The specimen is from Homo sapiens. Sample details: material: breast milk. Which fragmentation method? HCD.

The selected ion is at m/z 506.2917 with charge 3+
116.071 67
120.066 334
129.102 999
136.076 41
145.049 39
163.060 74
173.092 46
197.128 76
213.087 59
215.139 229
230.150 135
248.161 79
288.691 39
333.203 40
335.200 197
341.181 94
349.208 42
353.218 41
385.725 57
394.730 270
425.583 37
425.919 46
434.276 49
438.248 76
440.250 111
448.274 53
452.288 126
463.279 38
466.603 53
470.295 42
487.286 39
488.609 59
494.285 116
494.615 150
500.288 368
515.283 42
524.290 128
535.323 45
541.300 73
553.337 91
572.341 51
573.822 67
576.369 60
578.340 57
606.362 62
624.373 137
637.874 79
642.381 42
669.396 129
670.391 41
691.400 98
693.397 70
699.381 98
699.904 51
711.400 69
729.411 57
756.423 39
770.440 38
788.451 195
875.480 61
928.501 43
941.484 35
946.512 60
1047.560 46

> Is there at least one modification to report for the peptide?
No modification to report.

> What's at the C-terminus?
T = threonine.

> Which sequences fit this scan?
ELKVTASPDKVTKT (prob. 99%)

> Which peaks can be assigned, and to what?
116.071 = y2-NH3 2+, 120.066 = y1, 173.092 = int. TA, 213.087 = int. PD, 215.139 = a2, 230.150 = y2-H2O, 248.161 = y2, 288.691 = y5 2+, 341.181 = int. PDK, 349.208 = y3, 353.218 = b3-H2O, 385.725 = y7-H2O 2+, 394.730 = y7 2+, 425.583 = y12 3+, 425.919 = y12 3+ isotope, 438.248 = y8 2+, 440.250 = int. PDKV, 448.274 = y4, 452.288 = b4-H2O, 463.279 = y13 3+, 470.295 = b4, 500.288 = precursor-H2O 3+, 515.283 = y10-H2O 2+, 524.290 = y10 2+, 541.300 = int. PDKVT, 553.337 = b5-H2O, 573.822 = y11 2+, 576.369 = y5, 624.373 = b6-H2O, 637.874 = y12 2+, 642.381 = b6, 669.396 = int. PDKVTK, 691.400 = y6, 711.400 = b7-H2O, 729.411 = b7, 770.440 = y7-H2O, 788.451 = y7, 875.480 = y8, 928.501 = y9-H2O, 941.484 = b9, 946.512 = y9, 1047.560 = y10